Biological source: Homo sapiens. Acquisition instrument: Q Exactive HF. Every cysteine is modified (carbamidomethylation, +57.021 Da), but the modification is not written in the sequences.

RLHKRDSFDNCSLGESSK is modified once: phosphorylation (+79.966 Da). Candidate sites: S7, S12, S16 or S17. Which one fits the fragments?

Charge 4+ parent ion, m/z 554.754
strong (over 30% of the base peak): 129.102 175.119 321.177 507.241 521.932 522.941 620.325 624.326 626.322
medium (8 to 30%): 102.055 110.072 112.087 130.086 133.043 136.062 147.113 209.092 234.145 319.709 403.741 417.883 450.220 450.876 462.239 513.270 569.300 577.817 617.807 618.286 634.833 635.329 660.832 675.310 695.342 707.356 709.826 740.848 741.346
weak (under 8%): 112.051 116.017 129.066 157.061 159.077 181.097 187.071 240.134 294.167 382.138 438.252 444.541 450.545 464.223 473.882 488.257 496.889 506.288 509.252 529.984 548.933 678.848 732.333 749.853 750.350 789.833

The site of modification is S7; the peptide is RLHKRDS[+79.9663]FDNCSLGESSK. Putting the modification on S7 matches b9(2+) at 618.286, b10(2+) at 675.310 and y7 at 707.356; putting it on S12 does not. Judged by y3 at 321.177, y5 at 507.241 and y6 at 620.325, the fit is to S7 and not to S16. What is seen for y3 at 321.177, y5 at 507.241 and y6 at 620.325 fits S7 and does not fit S17.

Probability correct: 99%
Fragment ions: 147.113 (y1), 234.145 (y2), 321.177 (y3), 450.220 (y4), 507.241 (y5), 620.325 (y6), 707.356 (y7), 403.741 (b6(2+)), 618.286 (b9(2+)), 675.310 (b10(2+)), 450.545 (b10(3+)), 129.102 (y1-H2O), 130.086 (y1-NH3), 438.252 (b7-H3PO4(2+)), 569.300 (b9-H3PO4(2+)), 626.322 (b10-H3PO4(2+)), 749.853 (b12-H3PO4(2+)), 789.833 (b12-H2O(2+)), 102.055 (E immonium), 110.072 (H immonium), 112.087 (R-NH3 immonium), 133.043 (C(cam) immonium), 750.350 (b12-H3PO4(2+) 13C)